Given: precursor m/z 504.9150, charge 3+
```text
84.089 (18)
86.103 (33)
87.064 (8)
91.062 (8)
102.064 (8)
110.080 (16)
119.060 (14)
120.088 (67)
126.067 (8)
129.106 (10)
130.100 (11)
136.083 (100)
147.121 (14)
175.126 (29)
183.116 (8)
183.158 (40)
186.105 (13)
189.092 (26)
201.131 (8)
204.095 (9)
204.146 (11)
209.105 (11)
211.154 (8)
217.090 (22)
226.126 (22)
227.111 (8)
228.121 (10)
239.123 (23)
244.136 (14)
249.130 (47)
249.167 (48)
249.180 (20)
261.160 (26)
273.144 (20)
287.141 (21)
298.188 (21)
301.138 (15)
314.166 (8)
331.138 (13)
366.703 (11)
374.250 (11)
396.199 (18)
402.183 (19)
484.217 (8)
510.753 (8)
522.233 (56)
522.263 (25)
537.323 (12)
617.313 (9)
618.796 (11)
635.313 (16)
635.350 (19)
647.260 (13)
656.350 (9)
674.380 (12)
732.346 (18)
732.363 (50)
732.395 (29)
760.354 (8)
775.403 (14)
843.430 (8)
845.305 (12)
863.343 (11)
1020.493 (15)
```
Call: YISENMTHYINK [90%]
Modifications: none; Elemental formula: C67H101N17O21S; Theoretical neutral mass: 1511.7079 Da; Precursor error: +10.1 ppm; Backbone bonds with an ion: 4 of 11; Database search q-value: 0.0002; Precursor neutral mass: 1511.723 Da
Annotated peaks: [(261.160, "y2"), (510.753, "y8++"), (618.796, "y10++"), (775.403, "y6"), (1020.493, "y8")]

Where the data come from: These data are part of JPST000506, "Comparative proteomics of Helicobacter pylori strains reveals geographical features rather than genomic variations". Recorded for this sample: organism: Helicobacter pylori. Protein digestion was performed with trypsin.